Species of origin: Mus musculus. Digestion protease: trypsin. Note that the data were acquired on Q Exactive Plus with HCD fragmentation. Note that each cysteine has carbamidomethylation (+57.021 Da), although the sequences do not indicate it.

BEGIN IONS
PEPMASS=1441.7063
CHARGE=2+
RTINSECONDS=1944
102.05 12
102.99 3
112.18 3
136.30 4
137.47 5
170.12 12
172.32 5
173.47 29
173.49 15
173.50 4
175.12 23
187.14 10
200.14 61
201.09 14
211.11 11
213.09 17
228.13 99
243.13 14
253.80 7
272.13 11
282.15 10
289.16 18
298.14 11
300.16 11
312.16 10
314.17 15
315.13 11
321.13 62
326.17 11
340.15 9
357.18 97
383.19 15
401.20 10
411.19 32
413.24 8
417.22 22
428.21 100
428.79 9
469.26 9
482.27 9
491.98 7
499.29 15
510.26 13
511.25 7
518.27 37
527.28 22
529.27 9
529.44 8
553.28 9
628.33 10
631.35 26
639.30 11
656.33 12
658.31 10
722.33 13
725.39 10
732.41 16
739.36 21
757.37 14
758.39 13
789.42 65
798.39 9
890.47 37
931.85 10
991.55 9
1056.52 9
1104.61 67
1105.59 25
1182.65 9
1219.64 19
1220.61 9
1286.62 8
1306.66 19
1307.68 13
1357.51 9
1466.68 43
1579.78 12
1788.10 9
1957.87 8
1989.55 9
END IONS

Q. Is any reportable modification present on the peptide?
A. Yes, the peptide has hydroxyisobutyrylation on K18.

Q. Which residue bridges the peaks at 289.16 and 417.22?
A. gap=128.06; residue=glutamine (Q); residue mass=128.06

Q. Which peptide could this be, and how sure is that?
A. NLEAVETLGSTSTICSDK[hydroxyisobutyryl]TGTLTQNR
Match confidence: high, 90%

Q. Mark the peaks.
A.
428.21  b4
228.13  b2
357.18  b3
1104.61  y9
789.42  y7
200.14  a2
518.27  y4
890.47  y8
411.19  b4-NH3
631.35  y5
175.12  y1
527.28  b5
417.22  y3
739.36  b7-H2O
1219.64  y10
1306.66  y11
289.16  y2
314.17  int(LEA)
499.29  a5
201.09  int(EA)
757.37  b7
243.13  int(LE)
510.26  b5-NH3
1579.78  y13
102.05  imm(E)
656.33  b6
211.11  b2-NH3
300.16  int(EAV)
272.13  y2-NH3
639.30  b6-NH3
282.15  int(EAV-H2O)
628.33  a6
401.20  int(AVET)
340.15  b3-NH3
1286.62  b13-NH3

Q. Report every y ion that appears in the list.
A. y1, y2, y3, y4, y5, y7, y8, y9, y10, y11 and y13.

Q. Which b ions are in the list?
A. b2, b3, b4, b5, b6 and b7.

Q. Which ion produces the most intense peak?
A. m/z 428.21: b4, the first 4 residues (NLEA), charge 1+.